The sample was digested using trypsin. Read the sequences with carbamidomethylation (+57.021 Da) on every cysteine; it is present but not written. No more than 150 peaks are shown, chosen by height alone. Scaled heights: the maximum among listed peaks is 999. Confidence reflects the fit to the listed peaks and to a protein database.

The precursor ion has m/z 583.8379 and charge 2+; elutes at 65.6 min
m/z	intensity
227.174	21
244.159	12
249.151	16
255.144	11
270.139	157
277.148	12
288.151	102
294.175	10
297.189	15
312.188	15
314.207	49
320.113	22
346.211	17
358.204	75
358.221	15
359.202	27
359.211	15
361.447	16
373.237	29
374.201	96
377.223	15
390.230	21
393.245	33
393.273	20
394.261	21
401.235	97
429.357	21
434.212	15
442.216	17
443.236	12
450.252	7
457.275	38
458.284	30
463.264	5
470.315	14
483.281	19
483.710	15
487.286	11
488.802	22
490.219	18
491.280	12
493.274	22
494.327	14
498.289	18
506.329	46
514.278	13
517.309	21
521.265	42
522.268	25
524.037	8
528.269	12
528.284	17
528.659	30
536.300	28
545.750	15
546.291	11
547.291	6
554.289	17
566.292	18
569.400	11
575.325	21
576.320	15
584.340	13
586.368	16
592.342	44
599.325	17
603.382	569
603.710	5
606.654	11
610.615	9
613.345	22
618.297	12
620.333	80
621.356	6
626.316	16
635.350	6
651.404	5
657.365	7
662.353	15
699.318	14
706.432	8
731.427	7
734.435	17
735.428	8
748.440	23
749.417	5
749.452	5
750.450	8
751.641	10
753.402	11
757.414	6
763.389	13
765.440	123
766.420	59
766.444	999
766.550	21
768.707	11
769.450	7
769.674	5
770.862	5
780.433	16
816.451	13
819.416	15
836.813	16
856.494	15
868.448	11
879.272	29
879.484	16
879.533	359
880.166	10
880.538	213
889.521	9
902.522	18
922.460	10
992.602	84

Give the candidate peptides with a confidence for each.
#1 SSLIYPLFVK (prob. 0.99)

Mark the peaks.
[(227.17, "LI internal"), (270.14, "b3-H2O"), (288.15, "b3"), (314.21, "SLI internal"), (374.20, "IYP internal"), (393.25, "y3"), (401.24, "b4"), (457.28, "PLFV internal"), (487.29, "LIYP internal"), (506.33, "y4"), (546.29, "b5-H2O"), (547.29, "b5-H2O isotope"), (575.33, "precursor-NH3++"), (603.38, "y5"), (749.42, "y6-NH3"), (766.44, "y6"), (879.53, "y7"), (880.54, "y7 isotope"), (992.60, "y8")]

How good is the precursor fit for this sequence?
m/z (calc) = 583.8446; error = -11.5 ppm.

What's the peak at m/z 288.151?
m/z 288.151, ion b3, the first 3 residues (SSL), charge 1+.

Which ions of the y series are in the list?
y3, y4, y5, y6, y7 and y8.